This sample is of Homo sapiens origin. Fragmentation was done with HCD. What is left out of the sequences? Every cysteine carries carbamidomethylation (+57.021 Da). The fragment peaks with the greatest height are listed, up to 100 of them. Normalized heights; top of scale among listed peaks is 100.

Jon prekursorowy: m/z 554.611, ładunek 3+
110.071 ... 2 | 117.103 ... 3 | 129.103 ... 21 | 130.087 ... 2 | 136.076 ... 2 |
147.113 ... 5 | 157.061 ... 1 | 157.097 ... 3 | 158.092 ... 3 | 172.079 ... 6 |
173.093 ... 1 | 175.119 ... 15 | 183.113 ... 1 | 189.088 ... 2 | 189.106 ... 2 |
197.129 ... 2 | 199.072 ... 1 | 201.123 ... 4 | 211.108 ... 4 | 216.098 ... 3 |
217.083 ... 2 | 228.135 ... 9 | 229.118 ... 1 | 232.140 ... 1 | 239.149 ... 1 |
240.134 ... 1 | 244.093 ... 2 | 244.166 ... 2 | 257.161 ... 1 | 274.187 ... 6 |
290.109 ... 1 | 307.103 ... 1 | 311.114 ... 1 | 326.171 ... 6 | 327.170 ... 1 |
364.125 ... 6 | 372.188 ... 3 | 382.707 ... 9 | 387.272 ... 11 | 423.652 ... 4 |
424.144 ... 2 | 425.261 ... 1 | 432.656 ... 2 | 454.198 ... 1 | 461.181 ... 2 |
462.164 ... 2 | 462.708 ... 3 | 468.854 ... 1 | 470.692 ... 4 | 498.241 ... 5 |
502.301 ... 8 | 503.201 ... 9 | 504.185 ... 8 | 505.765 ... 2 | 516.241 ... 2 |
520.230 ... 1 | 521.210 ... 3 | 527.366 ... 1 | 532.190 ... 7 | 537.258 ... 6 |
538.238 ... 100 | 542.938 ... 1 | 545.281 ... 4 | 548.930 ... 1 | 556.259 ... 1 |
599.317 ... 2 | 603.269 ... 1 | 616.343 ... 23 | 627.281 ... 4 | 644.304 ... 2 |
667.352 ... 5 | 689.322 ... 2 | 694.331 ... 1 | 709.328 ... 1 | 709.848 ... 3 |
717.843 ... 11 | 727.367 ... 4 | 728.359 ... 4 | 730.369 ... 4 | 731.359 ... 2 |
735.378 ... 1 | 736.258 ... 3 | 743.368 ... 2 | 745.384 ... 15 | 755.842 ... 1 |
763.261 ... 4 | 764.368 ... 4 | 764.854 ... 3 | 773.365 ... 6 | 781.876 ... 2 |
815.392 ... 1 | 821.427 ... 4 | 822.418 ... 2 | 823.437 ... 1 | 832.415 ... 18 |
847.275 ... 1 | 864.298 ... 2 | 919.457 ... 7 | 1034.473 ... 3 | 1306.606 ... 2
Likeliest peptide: [+43.0058]-ALKGSQDSSENDLVR
Certainty: secure, 99%
Could also be: n/a
PTMs: carbamylation on the N-terminus; Formula: C66H112N22O28; Calculated mass: 1660.8016 Da; Intensity explained: 31%; Bond coverage: 11 of 14; From protein: Villin-like protein (VILL, O15195); Protein positions: 758-772; Precursor neutral mass: 1660.811 Da
Fragment ions:
175.119,y1
274.187,y2
387.272,y3
502.301,y4
616.343,y5
745.384,y6
832.415,y7
919.457,y8
1034.473,y9
1306.606,y12
717.843,y13^2+
228.135,b2
743.368,b7
372.188,b7^2+
158.092,y1-NH3
257.161,y2-NH3
599.317,y5-NH3
727.367,y6-H2O
728.359,y6-NH3
815.392,y7-NH3
709.328,y13-NH3^2+
548.930,parent-NH3^3+